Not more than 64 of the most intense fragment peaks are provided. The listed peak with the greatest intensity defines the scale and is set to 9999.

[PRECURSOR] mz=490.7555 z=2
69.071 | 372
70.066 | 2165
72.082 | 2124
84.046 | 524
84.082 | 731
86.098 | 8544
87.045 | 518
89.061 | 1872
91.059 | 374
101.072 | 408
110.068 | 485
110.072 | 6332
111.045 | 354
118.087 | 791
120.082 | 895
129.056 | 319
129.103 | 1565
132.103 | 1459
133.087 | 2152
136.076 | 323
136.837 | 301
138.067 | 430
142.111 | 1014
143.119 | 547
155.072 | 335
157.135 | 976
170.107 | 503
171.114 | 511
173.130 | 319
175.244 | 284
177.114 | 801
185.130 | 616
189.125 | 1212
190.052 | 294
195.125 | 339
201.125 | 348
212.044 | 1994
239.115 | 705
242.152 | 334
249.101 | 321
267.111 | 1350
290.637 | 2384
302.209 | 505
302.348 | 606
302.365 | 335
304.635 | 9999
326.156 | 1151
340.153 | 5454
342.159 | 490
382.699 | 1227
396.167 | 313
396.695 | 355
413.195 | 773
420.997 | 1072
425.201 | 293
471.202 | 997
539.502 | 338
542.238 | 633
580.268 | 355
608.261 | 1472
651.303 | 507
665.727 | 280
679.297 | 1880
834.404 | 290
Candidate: HEFGHALGL
How sure: possible, 50%
Runners-up: HEFGHAIGL [possible, 50%]
The sequence fits with Ile and with Leu.
Explained peaks (best match): 132.103 = y1 | 189.125 = y2 | 302.209 = y3 | 267.111 = b2 | 471.202 = b4 | 608.261 = b5 | 304.635 = b5++ | 679.297 = b6 | 340.153 = b6++ | 396.695 = b7++ | 171.114 = y2-H2O | 249.101 = b2-H2O | 396.167 = b3-H2O | 239.115 = a2 | 580.268 = a5 | 651.303 = a6 | 157.135 = int(AL-CO) | 185.130 = int(AL) | 242.152 = int(ALG) | 342.159 = int(FGH) | 413.195 = int(FGHA) | 84.046 = imm. E-H2O | 86.098 = imm. L/I | 110.072 = imm. H | 120.082 = imm. F

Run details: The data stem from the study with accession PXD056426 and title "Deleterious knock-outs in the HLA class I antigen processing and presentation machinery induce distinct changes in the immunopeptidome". The origin of the sample is Homo sapiens. Conditions of this sample: strain: HAP1; material: cultured cells; extract: HLA class I immunopeptides (W6/32 immunoprecipitation). The workflow contained no protease digestion step. For these measurements the instrument was Q Exactive HF and fragmentation was done by HCD.